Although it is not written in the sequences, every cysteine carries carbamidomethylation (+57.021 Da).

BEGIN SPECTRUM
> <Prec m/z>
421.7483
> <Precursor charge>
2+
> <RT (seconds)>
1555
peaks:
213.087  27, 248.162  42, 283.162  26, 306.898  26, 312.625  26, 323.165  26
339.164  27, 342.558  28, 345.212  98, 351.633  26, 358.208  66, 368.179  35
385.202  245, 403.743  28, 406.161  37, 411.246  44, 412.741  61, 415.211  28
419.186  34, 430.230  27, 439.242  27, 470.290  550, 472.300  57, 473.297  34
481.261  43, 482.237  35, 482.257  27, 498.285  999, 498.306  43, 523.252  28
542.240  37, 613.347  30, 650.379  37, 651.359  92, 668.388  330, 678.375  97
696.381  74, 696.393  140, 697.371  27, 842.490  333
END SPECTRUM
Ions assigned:
  248.162 y_2 +TK
  345.212 y_3 +P
  385.202 b_3 +RPM
  498.285 b_4 +L
  696.381 b_6 +PT
  668.388 y_6-H2O
  368.179 b_3-NH3
  481.261 b_4-NH3
  678.375 b_6-H2O
  470.290 a_4
  412.741 precursor-H2O^2
  842.490 precursor
Shortlist:
- RPMLPTK, 0.90
Modified residues: none
Calculated mass: 841.4844 Da
Bonds covered: 4 of 6
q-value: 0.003
Protein: Polyribonucleotide nucleotidyltransferase (pnp, B8GWZ0)
Taxon: Caulobacter vibrioides
Peptide ends: one end was not made by the enzyme
Order not shown by the fragments: R1-M3

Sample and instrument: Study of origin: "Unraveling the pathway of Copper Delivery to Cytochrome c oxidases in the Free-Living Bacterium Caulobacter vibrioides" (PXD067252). Biological source: Caulobacter vibrioides NA1000. Sample conditions: strain: NA1000; material: whole cells. For digestion, trypsin was used. Data were collected on timsTOF Pro.